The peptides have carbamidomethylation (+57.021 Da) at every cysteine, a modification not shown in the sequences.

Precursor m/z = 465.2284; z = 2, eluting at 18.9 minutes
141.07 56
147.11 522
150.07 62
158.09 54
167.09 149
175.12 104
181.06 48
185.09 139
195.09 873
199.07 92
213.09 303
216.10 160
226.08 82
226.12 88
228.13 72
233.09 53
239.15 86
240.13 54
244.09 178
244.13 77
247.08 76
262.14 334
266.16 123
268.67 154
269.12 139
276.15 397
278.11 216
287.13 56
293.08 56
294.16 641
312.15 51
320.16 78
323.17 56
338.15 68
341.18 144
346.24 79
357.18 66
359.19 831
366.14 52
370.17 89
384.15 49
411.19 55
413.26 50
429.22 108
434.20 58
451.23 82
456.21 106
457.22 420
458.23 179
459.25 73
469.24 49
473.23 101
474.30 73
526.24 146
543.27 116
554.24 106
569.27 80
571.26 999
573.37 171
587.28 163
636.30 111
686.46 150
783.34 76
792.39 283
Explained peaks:
  571.26 b5
  195.09 b2
  359.19 y3
  294.16 b3
  147.11 y1
  457.22 b4
  276.15 b3-H2O
  262.14 y2
  213.09 int(PD)
  792.39 y7
  278.11 int(YN)
  167.09 a2
  341.18 y3-H2O
  185.09 int(PD-CO)
  266.16 a3
  543.27 a5
  636.30 y5
  429.22 a4
  456.21 y4-NH3
  554.24 b5-NH3
  473.23 y4
  320.16 int(GVY)
  244.13 y2-H2O
  783.34 b7
  434.20 int(GVYN)
Assignment: HGVYNPDK (0.99)
Calculated monoisotopic mass: 928.4403 Da
Protein: Malate dehydrogenase (MDH2, F6TYW4)
Position in protein: 158-165
Protein's organism: Equus caballus
Neutral mass: 928.442 Da
Residues whose order the peaks leave open: none

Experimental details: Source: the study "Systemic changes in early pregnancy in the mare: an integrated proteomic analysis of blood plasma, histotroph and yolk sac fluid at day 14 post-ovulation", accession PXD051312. In terms of species, the sample is from Equus caballus. The study examines systemic proteome changes in early equine pregnancy by comparing blood plasma from pregnant and non-pregnant Thoroughbred mares at day 14 after ovulation. Plasma results were aligned with proteomes of uterine fluid (histotroph) and conceptus yolk sac fluid from 14-day pregnant mares. Enzyme used for proteolysis: trypsin. Fragmentation by HCD.